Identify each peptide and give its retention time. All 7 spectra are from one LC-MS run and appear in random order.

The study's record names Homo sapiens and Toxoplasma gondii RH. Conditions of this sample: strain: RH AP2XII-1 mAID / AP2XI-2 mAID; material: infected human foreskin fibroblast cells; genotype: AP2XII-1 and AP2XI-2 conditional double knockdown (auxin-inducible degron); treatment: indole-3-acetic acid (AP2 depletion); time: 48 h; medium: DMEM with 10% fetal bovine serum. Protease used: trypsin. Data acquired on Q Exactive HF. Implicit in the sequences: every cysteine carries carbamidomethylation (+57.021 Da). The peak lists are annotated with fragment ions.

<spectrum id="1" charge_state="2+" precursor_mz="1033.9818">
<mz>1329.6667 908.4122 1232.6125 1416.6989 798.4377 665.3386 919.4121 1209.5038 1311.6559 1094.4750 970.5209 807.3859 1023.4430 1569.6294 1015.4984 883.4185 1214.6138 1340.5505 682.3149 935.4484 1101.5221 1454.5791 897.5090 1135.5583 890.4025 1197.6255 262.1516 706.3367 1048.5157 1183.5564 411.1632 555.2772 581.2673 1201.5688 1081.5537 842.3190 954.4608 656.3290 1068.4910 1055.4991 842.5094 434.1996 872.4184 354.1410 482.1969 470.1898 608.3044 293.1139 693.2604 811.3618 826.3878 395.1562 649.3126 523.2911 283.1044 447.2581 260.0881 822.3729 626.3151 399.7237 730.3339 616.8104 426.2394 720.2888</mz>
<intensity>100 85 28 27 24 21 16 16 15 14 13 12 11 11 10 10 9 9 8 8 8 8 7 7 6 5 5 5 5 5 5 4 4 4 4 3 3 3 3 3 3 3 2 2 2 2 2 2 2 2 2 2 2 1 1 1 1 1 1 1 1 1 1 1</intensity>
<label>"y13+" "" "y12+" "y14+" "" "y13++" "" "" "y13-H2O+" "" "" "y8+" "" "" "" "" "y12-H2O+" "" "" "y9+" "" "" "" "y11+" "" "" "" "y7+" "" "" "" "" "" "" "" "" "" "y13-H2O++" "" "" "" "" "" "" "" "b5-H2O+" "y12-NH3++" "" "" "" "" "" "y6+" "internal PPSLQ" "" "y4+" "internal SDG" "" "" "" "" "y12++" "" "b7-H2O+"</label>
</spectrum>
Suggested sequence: EVSDGYSPPSLQTGSDATQK
Reliability: 99%
Elution time: 58.0 minutes

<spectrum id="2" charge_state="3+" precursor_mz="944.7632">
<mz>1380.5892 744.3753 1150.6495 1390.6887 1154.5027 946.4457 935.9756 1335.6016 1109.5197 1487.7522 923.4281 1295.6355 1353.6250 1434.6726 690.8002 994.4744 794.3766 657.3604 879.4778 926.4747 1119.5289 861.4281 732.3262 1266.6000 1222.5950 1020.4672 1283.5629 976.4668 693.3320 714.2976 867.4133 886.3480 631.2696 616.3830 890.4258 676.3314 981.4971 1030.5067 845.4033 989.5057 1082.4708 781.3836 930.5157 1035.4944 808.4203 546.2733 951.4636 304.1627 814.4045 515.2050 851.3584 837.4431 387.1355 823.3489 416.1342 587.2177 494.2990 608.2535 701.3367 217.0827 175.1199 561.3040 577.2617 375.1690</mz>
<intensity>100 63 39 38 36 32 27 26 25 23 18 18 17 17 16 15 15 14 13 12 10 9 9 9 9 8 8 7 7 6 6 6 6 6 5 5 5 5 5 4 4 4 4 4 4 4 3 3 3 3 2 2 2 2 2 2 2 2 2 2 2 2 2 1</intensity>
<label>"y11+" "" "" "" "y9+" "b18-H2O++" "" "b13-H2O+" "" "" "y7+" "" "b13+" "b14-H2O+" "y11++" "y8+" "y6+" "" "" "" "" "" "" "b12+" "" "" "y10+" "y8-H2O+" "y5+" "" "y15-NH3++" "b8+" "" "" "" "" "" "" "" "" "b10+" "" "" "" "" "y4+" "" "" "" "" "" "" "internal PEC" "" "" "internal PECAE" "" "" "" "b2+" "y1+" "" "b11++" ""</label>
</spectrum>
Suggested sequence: SEVDACSHPVALSVPECAETFQENR
Reliability: 99%
Apparently also in the isolation window: TDDAPPALYTLTPDDER, 2+, precursor 945.44. Ions: 304.1627 -> y2+; 732.3262 -> y6+; 781.3836 -> b8+; 845.4033 -> y7+; 1109.5197 -> y9+; 1487.7522 -> y13+
Elution time: 113.7 minutes

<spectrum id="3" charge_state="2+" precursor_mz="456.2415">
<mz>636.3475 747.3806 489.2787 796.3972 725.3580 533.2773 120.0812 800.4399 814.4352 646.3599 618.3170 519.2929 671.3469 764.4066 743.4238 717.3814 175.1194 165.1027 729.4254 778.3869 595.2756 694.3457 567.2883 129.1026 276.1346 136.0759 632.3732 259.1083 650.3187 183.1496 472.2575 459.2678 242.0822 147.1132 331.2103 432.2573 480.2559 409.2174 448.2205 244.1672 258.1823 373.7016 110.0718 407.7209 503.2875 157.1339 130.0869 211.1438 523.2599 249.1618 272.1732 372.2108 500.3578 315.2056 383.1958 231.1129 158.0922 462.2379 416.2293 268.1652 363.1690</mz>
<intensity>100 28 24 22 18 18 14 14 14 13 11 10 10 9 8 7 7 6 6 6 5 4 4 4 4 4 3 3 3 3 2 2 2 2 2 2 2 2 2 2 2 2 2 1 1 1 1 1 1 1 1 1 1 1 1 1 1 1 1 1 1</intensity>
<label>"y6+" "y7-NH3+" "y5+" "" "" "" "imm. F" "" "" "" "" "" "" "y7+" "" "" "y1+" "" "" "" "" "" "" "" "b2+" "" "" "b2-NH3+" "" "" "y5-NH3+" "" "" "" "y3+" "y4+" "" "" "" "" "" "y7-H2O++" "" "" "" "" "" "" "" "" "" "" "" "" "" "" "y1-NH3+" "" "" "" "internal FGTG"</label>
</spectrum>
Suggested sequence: FQFGTGVR
Reliability: 99%
Elution time: 67.4 minutes

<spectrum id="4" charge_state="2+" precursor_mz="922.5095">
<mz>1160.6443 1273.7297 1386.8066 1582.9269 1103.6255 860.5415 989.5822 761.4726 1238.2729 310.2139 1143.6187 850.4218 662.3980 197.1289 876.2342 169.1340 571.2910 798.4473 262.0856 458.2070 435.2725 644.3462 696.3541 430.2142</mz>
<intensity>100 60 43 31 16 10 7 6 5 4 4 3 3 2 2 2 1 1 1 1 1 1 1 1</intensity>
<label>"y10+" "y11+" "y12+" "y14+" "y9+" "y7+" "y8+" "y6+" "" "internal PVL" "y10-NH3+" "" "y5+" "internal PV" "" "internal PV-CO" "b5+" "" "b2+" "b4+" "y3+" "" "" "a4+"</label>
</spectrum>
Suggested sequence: CTPVLLGNEVVNLLFR
Reliability: 99%
Elution time: 363.2 minutes

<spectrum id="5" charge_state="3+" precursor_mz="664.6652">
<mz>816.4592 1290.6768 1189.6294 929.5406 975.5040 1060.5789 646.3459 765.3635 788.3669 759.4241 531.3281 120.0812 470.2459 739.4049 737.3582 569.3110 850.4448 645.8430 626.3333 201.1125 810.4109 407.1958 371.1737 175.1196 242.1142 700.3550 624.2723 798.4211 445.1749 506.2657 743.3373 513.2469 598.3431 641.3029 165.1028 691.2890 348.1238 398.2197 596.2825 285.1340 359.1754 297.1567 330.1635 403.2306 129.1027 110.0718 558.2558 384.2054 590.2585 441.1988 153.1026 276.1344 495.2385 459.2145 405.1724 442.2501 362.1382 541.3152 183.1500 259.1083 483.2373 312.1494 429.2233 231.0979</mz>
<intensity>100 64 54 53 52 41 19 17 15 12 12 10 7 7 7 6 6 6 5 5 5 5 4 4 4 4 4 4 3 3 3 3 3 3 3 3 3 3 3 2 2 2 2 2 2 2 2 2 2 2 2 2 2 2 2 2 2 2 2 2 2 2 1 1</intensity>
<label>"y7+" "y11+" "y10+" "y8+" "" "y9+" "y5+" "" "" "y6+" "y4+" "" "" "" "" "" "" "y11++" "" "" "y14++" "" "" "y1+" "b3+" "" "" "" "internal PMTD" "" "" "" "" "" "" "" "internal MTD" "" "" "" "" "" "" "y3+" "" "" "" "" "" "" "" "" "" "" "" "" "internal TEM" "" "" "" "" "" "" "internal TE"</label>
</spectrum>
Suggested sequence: SGPMTDITEMLGLDKLDR
Reliability: 99%
Apparently also in the isolation window: FQEVFHLLPLCVVMEK, 3+, precursor 663.68. Ions: 276.1344 -> b2+; 407.1958 -> y3+; 506.2657 -> y4+; 765.3635 -> y6+; 975.5040 -> y8+
Elution time: 293.7 minutes

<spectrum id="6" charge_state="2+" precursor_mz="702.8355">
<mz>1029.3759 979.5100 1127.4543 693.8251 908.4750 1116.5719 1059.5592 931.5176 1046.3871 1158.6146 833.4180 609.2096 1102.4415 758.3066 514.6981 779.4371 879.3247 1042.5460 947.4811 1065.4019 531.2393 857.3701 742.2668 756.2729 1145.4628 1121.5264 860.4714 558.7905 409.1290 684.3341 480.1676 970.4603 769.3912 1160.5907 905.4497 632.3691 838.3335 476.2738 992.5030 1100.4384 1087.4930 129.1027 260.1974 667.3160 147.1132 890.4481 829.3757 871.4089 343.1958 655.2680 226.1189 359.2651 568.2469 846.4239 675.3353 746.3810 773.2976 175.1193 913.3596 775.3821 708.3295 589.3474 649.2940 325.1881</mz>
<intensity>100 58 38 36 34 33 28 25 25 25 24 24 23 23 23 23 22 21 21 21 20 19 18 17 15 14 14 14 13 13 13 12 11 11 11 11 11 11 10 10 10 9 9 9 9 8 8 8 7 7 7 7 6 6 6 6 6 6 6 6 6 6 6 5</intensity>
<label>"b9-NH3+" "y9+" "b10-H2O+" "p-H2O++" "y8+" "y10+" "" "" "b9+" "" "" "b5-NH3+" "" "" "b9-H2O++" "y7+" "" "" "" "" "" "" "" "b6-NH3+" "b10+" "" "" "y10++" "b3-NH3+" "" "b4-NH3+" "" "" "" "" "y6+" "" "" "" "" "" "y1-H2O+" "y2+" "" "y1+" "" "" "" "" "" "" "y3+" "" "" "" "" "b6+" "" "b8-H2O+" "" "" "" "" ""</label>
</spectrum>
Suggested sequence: QCHAEFTGDVLK
Reliability: 99%
Elution time: 59.1 minutes

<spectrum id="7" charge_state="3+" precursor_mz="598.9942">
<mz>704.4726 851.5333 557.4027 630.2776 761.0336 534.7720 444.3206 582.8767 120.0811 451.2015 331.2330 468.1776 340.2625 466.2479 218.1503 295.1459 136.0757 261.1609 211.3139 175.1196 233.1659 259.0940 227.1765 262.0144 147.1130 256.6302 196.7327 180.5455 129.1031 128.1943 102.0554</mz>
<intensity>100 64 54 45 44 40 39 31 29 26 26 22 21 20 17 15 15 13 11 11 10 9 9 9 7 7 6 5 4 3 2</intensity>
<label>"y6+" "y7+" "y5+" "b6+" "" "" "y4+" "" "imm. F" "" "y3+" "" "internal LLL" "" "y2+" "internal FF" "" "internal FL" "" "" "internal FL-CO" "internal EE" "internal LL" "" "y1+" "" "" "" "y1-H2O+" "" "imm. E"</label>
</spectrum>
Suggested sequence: LNSGEELSNFFLLLAK
Reliability: 99%
Elution time: 346.9 minutes